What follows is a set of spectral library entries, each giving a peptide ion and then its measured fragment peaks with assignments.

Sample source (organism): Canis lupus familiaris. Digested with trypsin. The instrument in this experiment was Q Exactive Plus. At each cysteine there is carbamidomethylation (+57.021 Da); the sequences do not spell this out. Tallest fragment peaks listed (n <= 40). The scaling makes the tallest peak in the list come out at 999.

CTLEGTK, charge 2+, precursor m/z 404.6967
mz[66.901]=59,
mz[70.066]=149,
mz[71.050]=84,
mz[72.081]=109,
mz[74.061]=224 imm(T),
mz[84.045]=105 imm(E-H2O),
mz[84.081]=483 imm(K-NH3),
mz[86.097]=939 imm(L/I),
mz[90.001]=91,
mz[100.076]=58,
mz[101.071]=62,
mz[102.001]=76,
mz[102.055]=99 imm(E),
mz[110.071]=999,
mz[133.043]=869 a1,
mz[143.082]=155,
mz[147.113]=864 y1,
mz[159.077]=61 internal-GT,
mz[161.038]=91,
mz[171.076]=281,
mz[175.119]=217,
mz[187.144]=113 internal-TL-CO,
mz[189.069]=371,
mz[195.088]=99,
mz[204.135]=64,
mz[215.139]=124 internal-TL,
mz[234.090]=420 a2,
mz[239.114]=357,
mz[243.134]=166 internal-LE,
mz[248.160]=179 y2,
mz[262.086]=187 b2,
mz[300.156]=68 internal-LEG,
mz[305.182]=618 y3,
mz[350.188]=102,
mz[357.159]=57 b3-H2O,
mz[386.183]=219,
mz[395.690]=93 precursor-H2O 2+,
mz[434.225]=439 y4,
mz[547.309]=435 y5,
mz[648.356]=204 y6
Certainty: 99%

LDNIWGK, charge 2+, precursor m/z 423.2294
mz[67.061]=18,
mz[70.066]=12,
mz[71.050]=33,
mz[72.081]=12,
mz[84.081]=48 imm(K-NH3),
mz[86.097]=999 imm(L/I),
mz[87.056]=46 imm(N),
mz[120.081]=12,
mz[129.102]=68 y1-H2O,
mz[141.102]=13,
mz[147.113]=62 y1,
mz[157.134]=18,
mz[159.092]=90 imm(W),
mz[175.119]=14,
mz[200.139]=49 internal-NI-CO,
mz[201.124]=102 a2,
mz[204.134]=141 y2,
mz[228.134]=42 internal-NI,
mz[229.118]=65 b2,
mz[230.077]=130 internal-DN,
mz[300.171]=10 internal-IW,
mz[315.164]=29 a3,
mz[343.161]=95 b3,
mz[390.213]=214 y3,
mz[414.215]=11 internal-NIW,
mz[484.219]=13,
mz[503.298]=26 y4,
mz[529.241]=11 internal-DNIW,
mz[586.261]=11,
mz[617.338]=43 y5,
mz[715.334]=17 y6-NH3,
mz[732.368]=55 y6
Certainty: 99%

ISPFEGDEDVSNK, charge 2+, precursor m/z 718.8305
mz[101.071]=148,
mz[120.081]=273 imm(F),
mz[129.102]=622 y1-H2O,
mz[147.113]=300 y1,
mz[157.097]=128,
mz[173.128]=237 a2,
mz[175.119]=96,
mz[185.092]=160,
mz[201.123]=149 b2,
mz[217.134]=999,
mz[226.119]=115,
mz[245.128]=484,
mz[249.123]=75,
mz[257.124]=328,
mz[261.156]=164 y2,
mz[277.117]=74,
mz[279.134]=492,
mz[325.187]=221,
mz[341.219]=83,
mz[348.188]=402 y3,
mz[350.172]=79,
mz[353.182]=747,
mz[370.208]=324,
mz[374.171]=244 internal-PFE,
mz[423.235]=493,
mz[441.246]=166,
mz[447.256]=208 y4,
mz[546.230]=86,
mz[556.283]=190,
mz[562.286]=92 y5,
mz[618.773]=412 y11 2+,
mz[674.325]=367,
mz[691.325]=182 y6,
mz[701.363]=108,
mz[790.285]=166,
mz[806.357]=95 y7,
mz[863.374]=540 y8,
mz[992.418]=594 y9,
mz[1139.488]=414 y10,
mz[1236.542]=119 y11
Certainty: 99%

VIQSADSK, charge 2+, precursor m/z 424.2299
mz[66.888]=62,
mz[70.066]=194,
mz[71.050]=110,
mz[72.081]=558 imm(V),
mz[74.061]=70,
mz[84.081]=276 imm(K-NH3),
mz[86.097]=939 imm(L/I),
mz[101.071]=157 imm(Q),
mz[101.108]=31 imm(K),
mz[110.071]=92,
mz[112.087]=35,
mz[119.082]=35,
mz[129.102]=999 y1-H2O,
mz[147.113]=199 y1,
mz[159.076]=29 internal-SA,
mz[175.119]=134,
mz[185.165]=636 a2,
mz[213.160]=89 b2,
mz[216.097]=35 internal-QS,
mz[227.102]=23,
mz[230.149]=54,
mz[234.145]=329 y2,
mz[242.150]=31 internal-IQ,
mz[258.145]=36,
mz[287.136]=26 internal-QSA,
mz[309.148]=79 y6-H2O 2+,
mz[339.132]=27,
mz[349.172]=82 y3,
mz[359.202]=32,
mz[360.206]=240,
mz[384.151]=68,
mz[391.191]=58,
mz[420.208]=46 y4,
mz[471.182]=25,
mz[507.242]=131 y5,
mz[520.235]=25,
mz[605.277]=42,
mz[617.288]=362 y6-H2O,
mz[635.298]=101 y6,
mz[748.381]=32 y7
Certainty: 99%

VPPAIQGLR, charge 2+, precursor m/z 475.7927
mz[70.066]=999 imm(P),
mz[71.050]=795,
mz[72.081]=635 imm(V),
mz[74.061]=69,
mz[84.045]=156 imm(Q-NH3),
mz[84.081]=195,
mz[86.097]=787 imm(L/I),
mz[88.040]=87,
mz[101.071]=127 imm(Q),
mz[102.055]=86,
mz[110.072]=171,
mz[112.087]=63 imm(R-NH3),
mz[120.081]=209,
mz[129.066]=166,
mz[129.102]=291,
mz[136.076]=91,
mz[147.113]=180,
mz[159.077]=84,
mz[169.097]=75 internal-PA,
mz[169.134]=278 a2,
mz[175.119]=516 y1,
mz[187.072]=57,
mz[196.145]=449,
mz[197.129]=537 b2,
mz[214.155]=202,
mz[225.123]=101,
mz[232.112]=101,
mz[274.188]=79,
mz[290.146]=57,
mz[340.150]=85,
mz[377.732]=177 y7 2+,
mz[421.256]=125,
mz[426.259]=339 y8 2+,
mz[466.253]=111,
mz[522.304]=171,
mz[593.341]=176,
mz[657.406]=69 y6,
mz[708.366]=300,
mz[722.366]=70,
mz[754.456]=531 y7
Certainty: 98%